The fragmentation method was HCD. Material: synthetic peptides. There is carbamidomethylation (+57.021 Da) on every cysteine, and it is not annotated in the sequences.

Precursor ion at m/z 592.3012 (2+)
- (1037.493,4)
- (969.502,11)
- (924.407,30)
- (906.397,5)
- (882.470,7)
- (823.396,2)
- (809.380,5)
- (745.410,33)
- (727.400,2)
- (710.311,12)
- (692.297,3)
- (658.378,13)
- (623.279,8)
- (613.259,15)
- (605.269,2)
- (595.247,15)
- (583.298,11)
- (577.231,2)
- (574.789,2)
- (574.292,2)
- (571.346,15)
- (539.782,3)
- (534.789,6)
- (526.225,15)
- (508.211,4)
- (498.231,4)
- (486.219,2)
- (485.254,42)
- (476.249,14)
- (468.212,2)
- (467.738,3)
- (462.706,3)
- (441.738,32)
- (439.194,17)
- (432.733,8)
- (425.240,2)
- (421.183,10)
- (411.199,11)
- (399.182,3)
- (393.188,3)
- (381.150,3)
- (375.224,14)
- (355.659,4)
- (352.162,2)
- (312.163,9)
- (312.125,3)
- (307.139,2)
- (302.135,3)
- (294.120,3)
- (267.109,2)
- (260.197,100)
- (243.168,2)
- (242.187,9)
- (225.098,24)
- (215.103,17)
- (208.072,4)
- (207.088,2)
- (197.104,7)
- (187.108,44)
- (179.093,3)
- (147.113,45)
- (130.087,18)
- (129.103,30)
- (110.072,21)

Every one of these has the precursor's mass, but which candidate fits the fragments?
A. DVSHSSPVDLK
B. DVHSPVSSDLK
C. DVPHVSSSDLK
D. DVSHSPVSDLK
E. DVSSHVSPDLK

A
For the b and y ions, the match counts are 22 for A, 14 for B, 11 for C, 19 for D and 16 for E.

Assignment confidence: confident, 99%
What each peak is: y2 at 260.197 | y1 at 147.113 | a2 at 187.108 | y9^2 at 485.254 | y7 at 745.410 | y8^2 at 441.738 | b9 at 924.407 | y1-H2O at 129.103 | int SH at 225.098 | immonium H at 110.072 | y1-NH3 at 130.087 | b4 at 439.194 | b2 at 215.103 | b6 at 613.259 | b5 at 526.225 | y5 at 571.346 | b6-H2O at 595.247 | y3 at 375.224 | y9-H2O^2 at 476.249 | y6 at 658.378 | b7 at 710.311 | precursor-H2O^2 at 583.298 | a4 at 411.199 | y9 at 969.502 | b4-H2O at 421.183 | y2-H2O at 242.187 | y8-H2O^2 at 432.733 | int SH-CO at 197.104 | y8 at 882.470 | y10^2 at 534.789 | b8 at 809.380 | b9-H2O at 906.397 | b10 at 1037.493 | b7^2 at 355.659 | b5-H2O at 508.211 | a5 at 498.231 | b7-H2O at 692.297 | b3 at 302.135 | b9^2 at 462.706 | int SH-H2O at 207.088 | int PVDL at 425.240 | y2-NH3 at 243.168 | y7-H2O at 727.400